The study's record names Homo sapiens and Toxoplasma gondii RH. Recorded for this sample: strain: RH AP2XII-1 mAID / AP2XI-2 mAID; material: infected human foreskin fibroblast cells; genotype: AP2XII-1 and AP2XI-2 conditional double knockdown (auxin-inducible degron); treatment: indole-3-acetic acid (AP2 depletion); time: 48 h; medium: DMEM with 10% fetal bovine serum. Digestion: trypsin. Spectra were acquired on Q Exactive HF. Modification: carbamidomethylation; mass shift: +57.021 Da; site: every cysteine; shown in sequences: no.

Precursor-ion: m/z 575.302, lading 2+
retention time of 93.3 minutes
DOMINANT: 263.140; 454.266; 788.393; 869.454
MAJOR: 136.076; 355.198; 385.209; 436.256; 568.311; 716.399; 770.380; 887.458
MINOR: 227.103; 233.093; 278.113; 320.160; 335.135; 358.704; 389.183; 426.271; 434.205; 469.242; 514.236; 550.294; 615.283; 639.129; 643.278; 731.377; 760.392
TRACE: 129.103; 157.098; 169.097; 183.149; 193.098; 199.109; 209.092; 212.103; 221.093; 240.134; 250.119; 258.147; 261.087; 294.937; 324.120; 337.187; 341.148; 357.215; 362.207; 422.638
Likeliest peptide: VGYNPEKVPF [probable]
Modifications: none
Cleavages seen: 5 of 9
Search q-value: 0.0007
Protein's organism: Toxoplasma gondii
Order not shown by the fragments: V1-G2, P5-K7, P9-F10
Annotated peaks:
- 454.266: internal PEKV
- 263.140: y2
- 869.454: b8-H2O
- 788.393: b7
- 355.198: internal PEK
- 887.458: b8
- 770.380: b7-H2O
- 136.076: imm Y
- 716.399: y6
- 434.205: b4
- 643.278: b6-NH3
- 469.242: internal NPEK
- 278.113: internal YN
- 358.704: y6++
- 227.103: internal PE
- 514.236: b5-NH3
- 335.135: internal GYN
- 320.160: b3
- 193.098: internal GY-CO
- 341.148: internal NPE
- 362.207: y3
- 240.134: internal EK-H2O
- 129.103: a2
- 357.215: internal EKV
- 337.187: internal PEK-H2O
- 250.119: internal YN-CO
- 221.093: internal GY
- 212.103: internal NP
- 199.109: internal PE-CO
- 157.098: b2
- 258.147: internal EK
- 209.092: internal PE-H2O